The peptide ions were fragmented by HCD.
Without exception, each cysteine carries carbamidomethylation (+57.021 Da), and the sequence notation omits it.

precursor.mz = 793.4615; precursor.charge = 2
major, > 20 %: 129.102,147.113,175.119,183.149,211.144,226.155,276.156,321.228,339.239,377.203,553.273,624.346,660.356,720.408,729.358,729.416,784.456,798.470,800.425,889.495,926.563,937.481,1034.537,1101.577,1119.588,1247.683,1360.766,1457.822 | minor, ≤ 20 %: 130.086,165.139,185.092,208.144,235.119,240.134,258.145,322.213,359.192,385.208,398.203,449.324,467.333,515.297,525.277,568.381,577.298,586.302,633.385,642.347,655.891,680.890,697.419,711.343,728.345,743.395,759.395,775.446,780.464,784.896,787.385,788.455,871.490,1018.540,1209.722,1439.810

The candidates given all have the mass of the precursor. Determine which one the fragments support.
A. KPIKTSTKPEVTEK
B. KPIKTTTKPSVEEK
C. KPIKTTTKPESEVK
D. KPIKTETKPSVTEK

Answer: D
Matched b and y ions stand at 19 for A, 17 for B, 15 for C and 25 for D.

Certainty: 0.99
Peaks accounted for: 129.102 is y1-H2O, 130.086 is y1-NH3, 147.113 is y1, 183.149 is int. PI-CO, 185.092 is int. PS, 208.144 is b2-H2O, 211.144 is int. PI, 226.155 is b2, 258.145 is y2-H2O, 276.156 is y2, 321.228 is b3-H2O, 322.213 is b3-NH3, 339.239 is b3, 359.192 is y3-H2O, 377.203 is y3, 385.208 is int. PSVT, 449.324 is b4-H2O, 467.333 is b4, 568.381 is b5, 624.346 is y11++, 642.347 is y6-H2O, 655.891 is b12++, 660.356 is y6, 680.890 is y12++, 697.419 is b6, 720.408 is b13++, 729.416 is y13++, 780.464 is b7-H2O, 784.456 is parent-H2O++, 788.455 is y7, 798.470 is b7, 871.490 is y8-H2O, 889.495 is y8, 926.563 is b8, 1018.540 is y9, 1101.577 is y10-H2O, 1119.588 is y10, 1209.722 is b11, 1247.683 is y11, 1360.766 is y12, 1439.810 is b13, 1457.822 is y13